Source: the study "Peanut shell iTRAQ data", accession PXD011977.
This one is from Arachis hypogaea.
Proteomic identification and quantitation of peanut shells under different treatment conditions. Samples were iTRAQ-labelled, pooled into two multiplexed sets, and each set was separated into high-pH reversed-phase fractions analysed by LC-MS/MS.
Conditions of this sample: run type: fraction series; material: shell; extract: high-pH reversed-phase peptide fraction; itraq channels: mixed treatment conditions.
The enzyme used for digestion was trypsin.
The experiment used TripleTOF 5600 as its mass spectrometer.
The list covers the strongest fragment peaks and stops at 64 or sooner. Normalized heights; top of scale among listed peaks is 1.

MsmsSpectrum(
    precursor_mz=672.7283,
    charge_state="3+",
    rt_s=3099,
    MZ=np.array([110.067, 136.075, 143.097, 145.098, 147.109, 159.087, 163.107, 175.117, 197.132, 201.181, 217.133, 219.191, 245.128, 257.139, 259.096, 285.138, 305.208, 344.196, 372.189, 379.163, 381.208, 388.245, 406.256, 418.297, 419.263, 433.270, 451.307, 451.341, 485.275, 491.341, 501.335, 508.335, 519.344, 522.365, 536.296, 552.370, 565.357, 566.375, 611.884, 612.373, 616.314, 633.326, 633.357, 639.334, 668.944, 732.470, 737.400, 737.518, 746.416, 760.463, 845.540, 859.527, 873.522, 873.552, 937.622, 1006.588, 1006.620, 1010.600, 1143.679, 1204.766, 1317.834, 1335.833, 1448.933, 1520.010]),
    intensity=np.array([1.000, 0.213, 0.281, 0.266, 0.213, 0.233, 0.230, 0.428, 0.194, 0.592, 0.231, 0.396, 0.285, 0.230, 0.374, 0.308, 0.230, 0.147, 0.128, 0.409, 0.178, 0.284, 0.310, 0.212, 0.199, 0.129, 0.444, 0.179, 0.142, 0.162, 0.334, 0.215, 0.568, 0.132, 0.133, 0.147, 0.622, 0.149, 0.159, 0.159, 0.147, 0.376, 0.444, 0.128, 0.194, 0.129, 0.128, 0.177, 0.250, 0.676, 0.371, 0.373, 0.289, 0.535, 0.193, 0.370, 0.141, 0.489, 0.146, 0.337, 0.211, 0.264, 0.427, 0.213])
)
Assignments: 175.117: y1 | 633.326: y5 | 746.416: y6 | 1006.588: y8 | 406.256: b1 | 519.344: b2 | 760.463: b5 | 873.522: b6 | 1010.600: b7 | 372.189: y3-NH3 | 616.314: y5-NH3 | 501.335: b2-H2O | 491.341: a2 | 845.540: a6 | 344.196: int(PFV) | 305.208: whole tag
Assignment: (+304.21)-TLPSGIHFLIPFVDR (confidence 99%)
Modifications: an iTRAQ 8-plex tag on the N-terminus
Formula: C89[13C]7H150N23[15N]O23
Bond coverage: 8 of 14
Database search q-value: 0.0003
Residues the ladder does not order: P3-G5, F8-L9, P11-D14